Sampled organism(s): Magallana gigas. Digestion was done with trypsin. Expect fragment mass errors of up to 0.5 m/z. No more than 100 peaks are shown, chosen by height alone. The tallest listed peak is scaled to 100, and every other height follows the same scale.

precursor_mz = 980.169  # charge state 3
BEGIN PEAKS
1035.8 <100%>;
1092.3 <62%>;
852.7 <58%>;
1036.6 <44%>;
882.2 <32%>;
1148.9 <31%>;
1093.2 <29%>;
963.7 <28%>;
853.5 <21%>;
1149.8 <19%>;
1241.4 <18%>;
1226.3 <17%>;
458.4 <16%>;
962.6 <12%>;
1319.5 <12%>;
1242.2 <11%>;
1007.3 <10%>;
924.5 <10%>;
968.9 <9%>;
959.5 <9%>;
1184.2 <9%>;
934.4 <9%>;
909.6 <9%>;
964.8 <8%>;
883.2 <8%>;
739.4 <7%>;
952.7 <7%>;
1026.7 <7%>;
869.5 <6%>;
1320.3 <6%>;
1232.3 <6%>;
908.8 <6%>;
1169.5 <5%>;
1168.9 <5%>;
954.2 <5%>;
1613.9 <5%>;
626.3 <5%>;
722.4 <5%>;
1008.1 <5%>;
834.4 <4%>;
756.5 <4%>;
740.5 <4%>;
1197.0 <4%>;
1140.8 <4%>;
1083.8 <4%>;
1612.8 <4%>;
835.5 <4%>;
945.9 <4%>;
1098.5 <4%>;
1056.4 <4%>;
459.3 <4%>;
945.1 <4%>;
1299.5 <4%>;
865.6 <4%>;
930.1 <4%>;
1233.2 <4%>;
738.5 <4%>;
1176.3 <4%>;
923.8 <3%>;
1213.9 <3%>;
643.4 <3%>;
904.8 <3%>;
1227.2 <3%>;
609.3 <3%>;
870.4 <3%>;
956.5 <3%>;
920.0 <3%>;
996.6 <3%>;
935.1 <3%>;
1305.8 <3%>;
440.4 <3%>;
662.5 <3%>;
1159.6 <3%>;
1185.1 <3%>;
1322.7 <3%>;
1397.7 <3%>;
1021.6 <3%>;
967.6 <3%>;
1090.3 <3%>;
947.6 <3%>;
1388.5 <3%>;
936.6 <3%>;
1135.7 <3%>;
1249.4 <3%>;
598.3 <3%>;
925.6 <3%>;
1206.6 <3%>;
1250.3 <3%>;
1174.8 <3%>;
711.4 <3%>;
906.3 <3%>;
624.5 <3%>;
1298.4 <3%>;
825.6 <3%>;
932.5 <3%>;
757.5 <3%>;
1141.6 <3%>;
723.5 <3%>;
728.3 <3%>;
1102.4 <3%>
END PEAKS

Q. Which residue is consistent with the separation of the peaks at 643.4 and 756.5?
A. Gap of 113.1 observed, consistent with residue mass 113.1 for leucine or isoleucine (L/I).

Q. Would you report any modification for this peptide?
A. No, none.

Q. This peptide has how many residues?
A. The peptide is 27 residues long.

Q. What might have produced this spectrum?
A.
  LDDNNALLGSYPIDDGMIIHVVDPTIK (0.99)

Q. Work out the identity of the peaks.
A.
y(4) 458.4
y(9) 1021.6
y(12) 1322.7
y(16)^2 882.2
y(17)^2 963.7
y(19)^2 1035.8
y(20)^2 1092.3
y(21)^2 1148.9
y(24)^2 1298.4
b(6) 643.4
b(7) 756.5
b(8) 869.5
b(18)^2 959.5
b(9)-NH3 909.6
b(11)-NH3 1159.6
y(18)^2 or b(19)-H2O^2 1007.3
y(23)^2 or b(23)^2 1241.4
y(4) isotope 459.3
b(7) isotope 757.5
b(8) isotope 870.4

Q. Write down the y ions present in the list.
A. y4, y9, y12, y16, y17, y19, y20, y21 and y24.

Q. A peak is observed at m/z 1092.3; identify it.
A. The annotation at m/z 1092.3 is y(20)^2, which stands for the last 20 residues (LGSYPIDDGMIIHVVDPTIK), charge 2+.

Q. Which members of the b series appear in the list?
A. b6, b7, b8 and b18.

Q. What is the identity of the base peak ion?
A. m/z 1035.8 corresponds to y(19)^2, i.e. the last 19 residues (GSYPIDDGMIIHVVDPTIK), charge 2+.